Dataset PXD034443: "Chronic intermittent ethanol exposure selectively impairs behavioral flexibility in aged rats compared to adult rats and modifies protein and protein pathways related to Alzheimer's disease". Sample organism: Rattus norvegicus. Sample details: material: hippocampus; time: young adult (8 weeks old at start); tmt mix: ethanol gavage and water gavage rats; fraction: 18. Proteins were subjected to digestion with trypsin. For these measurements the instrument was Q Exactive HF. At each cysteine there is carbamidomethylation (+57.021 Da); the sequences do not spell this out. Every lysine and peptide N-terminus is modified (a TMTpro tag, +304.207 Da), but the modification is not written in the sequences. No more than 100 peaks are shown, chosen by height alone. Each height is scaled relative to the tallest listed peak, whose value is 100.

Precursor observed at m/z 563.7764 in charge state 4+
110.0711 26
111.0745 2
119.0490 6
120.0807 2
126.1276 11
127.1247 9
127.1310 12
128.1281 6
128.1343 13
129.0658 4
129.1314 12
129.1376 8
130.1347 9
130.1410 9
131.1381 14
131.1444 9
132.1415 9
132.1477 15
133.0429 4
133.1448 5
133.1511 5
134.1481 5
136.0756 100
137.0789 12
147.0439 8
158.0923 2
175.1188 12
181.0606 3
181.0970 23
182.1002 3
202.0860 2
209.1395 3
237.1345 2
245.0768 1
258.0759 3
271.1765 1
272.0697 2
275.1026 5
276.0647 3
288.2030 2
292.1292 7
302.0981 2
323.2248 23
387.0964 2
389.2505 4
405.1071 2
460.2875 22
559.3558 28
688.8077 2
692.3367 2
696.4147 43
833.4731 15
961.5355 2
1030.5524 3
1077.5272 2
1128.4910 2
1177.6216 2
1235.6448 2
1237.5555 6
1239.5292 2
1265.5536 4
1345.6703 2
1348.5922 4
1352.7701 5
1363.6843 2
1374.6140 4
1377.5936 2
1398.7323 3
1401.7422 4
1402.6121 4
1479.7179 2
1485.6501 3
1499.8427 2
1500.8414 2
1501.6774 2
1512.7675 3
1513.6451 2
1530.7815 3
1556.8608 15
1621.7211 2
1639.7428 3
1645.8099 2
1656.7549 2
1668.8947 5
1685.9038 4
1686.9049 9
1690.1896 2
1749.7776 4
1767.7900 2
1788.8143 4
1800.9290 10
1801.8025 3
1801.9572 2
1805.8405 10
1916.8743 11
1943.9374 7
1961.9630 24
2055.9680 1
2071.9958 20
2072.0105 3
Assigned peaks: imm H 110.0711; imm H 13C 111.0745; imm F 120.0807; tag reporter 126.1276; tag reporter 127.1247; tag reporter 127.1310; tag reporter 128.1281; tag reporter 128.1343; tag reporter 129.1314; tag reporter 129.1376; tag reporter 130.1347; tag reporter 130.1410; tag reporter 131.1381; tag reporter 131.1444; tag reporter 132.1415; tag reporter 132.1477; imm C(cam) 133.0429; tag reporter 133.1448; tag reporter 133.1511; tag reporter 134.1481; imm Y 136.0756; imm Y 13C 137.0789; y1-NH3 158.0923; y1 175.1188; HV-CO internal 209.1395; HV internal 237.1345; DE internal 245.0768; y2-NH3 271.1765; CD internal 276.0647; y2 288.2030; GFS internal 292.1292; DEG internal 302.0981; CDE-H2O internal 387.0964; y3 389.2505; CDE internal 405.1071; y4 460.2875; y5 559.3558; y6 696.4147; y7 833.4731; y8 961.5355; y9-H2O 1030.5524; y10-H2O 1177.6216; y12-H2O 1363.6843; y14 1656.7549; y15-NH3 1767.7900
Peptide call: YQCDEGFSQHHVATIR
Probability: 99%
Modified residues: only the fixed ones | Molecular formula: C91[13C]7H147N27[15N]2O30S | Intensity explained: 61% | Bonds covered: 9 of 15 | Protein match: Neurocan core protein (Ncan, P55067) | Taxon: Rattus norvegicus | Neutral mass: 2251.076 Da | Order not fixed by the main ion series: Y1-Q2, C3-S8